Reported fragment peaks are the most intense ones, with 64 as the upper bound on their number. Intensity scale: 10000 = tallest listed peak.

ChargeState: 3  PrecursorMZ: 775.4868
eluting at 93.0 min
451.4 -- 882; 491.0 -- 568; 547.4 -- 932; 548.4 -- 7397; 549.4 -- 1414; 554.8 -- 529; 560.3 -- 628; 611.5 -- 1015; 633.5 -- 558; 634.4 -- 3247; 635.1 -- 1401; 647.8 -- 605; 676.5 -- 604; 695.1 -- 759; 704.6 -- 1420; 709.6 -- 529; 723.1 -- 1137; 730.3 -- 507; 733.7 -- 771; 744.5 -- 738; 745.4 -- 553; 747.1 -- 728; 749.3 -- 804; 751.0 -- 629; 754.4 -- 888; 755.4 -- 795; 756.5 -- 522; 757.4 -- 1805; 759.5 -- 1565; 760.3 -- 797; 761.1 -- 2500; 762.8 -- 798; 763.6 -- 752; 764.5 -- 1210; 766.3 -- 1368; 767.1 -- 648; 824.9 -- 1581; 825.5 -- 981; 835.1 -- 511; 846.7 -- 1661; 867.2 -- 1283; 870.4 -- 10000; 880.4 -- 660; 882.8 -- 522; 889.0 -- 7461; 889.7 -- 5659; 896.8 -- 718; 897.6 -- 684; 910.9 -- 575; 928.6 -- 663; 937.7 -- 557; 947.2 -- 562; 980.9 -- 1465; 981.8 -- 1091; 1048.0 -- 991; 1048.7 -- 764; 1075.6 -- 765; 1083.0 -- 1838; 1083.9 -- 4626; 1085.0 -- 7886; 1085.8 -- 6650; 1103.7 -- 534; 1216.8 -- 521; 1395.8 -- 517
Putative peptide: VK(+304.21)TPEMIIQK(+304.21)PK(+304.21) 0.99
PTMs: a TMTpro tag on K2, a TMTpro tag on K10 and a TMTpro tag on K12
Molecular formula: C88[13C]21H189N19[15N]6O26S
Calculated monoisotopic mass: 2323.4483 Da
Precursor mass error: -4.2 ppm
Backbone bonds with an ion: 8 of 11
Protein's organism: Homo sapiens
Precursor neutral mass: 2323.439 Da
Order not fixed by the main ion series: V1-T3, M6-I7
Annotated peaks: y1 +K(+304.21) (451.4); y2 +P (548.4); y3 +K(+304.21) (980.9); y3^2+ (491.0); y4^2+ +Q (554.8); y5^2+ +I (611.5); y7^2+ +MI (733.7); y9^2+ +PE (846.7); b3 +VK(+304.21)T (633.5); b4 +P (730.3); b7 +EMI (1103.7); b8 +I (1216.8); b10^2+ +QK(+304.21) (889.0); b11^2+ +P (937.7); y2 iso1 (549.4); y3 iso1 (981.8)

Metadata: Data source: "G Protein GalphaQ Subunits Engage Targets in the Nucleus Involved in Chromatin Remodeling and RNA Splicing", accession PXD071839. The sample was taken from Homo sapiens. Peptides were generated by digestion with trypsin. Instrument: Orbitrap Fusion (fragmentation by CID). Fragment masses are of low resolution, good to about 0.5 m/z.